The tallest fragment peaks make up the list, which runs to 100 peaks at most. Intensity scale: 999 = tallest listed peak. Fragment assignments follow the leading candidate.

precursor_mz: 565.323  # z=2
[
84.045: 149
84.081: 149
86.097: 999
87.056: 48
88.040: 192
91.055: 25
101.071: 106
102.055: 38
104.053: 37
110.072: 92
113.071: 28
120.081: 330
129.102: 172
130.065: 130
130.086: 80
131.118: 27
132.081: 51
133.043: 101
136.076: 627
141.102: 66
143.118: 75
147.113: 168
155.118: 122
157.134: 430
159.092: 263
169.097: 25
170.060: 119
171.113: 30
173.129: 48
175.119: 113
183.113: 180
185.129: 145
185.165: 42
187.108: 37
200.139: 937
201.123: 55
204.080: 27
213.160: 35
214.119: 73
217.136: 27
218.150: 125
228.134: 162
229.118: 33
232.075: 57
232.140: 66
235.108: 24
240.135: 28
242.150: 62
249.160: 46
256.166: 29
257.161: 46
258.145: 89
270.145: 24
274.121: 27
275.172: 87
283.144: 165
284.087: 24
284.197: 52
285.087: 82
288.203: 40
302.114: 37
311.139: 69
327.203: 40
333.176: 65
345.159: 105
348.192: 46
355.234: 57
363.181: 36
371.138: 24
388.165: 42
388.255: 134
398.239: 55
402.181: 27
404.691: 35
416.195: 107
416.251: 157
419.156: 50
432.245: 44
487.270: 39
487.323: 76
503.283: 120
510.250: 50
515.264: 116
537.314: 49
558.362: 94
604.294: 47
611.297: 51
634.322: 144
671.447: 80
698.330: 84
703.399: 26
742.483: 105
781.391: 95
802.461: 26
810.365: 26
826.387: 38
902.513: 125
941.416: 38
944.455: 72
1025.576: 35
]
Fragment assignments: imm Q-NH3 (84.05), imm K-NH3 (84.08), imm L/I (86.10), a1+ (87.06), imm Q (101.07), y1-H2O+ (129.10), y1-NH3+ (130.09), imm C(cam) (133.04), y1+ (147.11), a2+ (200.14), b2+ (228.13), internal-ALA (256.17), y2-H2O+ (257.16), y2-NH3+ (258.15), y2+ (275.17), internal-LAV (284.20), internal-IC(cam)A (345.16), internal-ALAV (355.23), b3-NH3+ (371.14), b3+ (388.17), y3+ (388.26), internal-C(cam)ALA (416.20), y4+ (487.32), y5+ (558.36), y6+ (671.45), y7+ (742.48), y8+ (902.51)
First choice: NIC(cam)ALAVIQK
Confidence: secure, 99%
Elemental formula: C49H88N14O14S | Intensity explained: 42% | Backbone bonds with an ion: 8 of 9 | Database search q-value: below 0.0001 | Neutral mass: 1128.631 Da
Probable second peptide in the scan: WDQSTFMGR (2+), giving y1+ (175.12), y2+ (232.14), b2+ (302.11), y3+ (363.18), y4+ (510.25), y5+ (611.30), y6+ (698.33), y7+ (826.39), y8+ (941.42)

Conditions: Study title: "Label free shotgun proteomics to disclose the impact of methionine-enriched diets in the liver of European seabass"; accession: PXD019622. The sample was sourced from Dicentrarchus labrax. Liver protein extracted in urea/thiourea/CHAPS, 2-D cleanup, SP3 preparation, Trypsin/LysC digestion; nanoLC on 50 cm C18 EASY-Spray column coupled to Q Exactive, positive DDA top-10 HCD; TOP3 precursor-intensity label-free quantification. The sample: material: liver; time: 85 days of feeding. The protease here was trypsin. The peptides were measured on Q Exactive.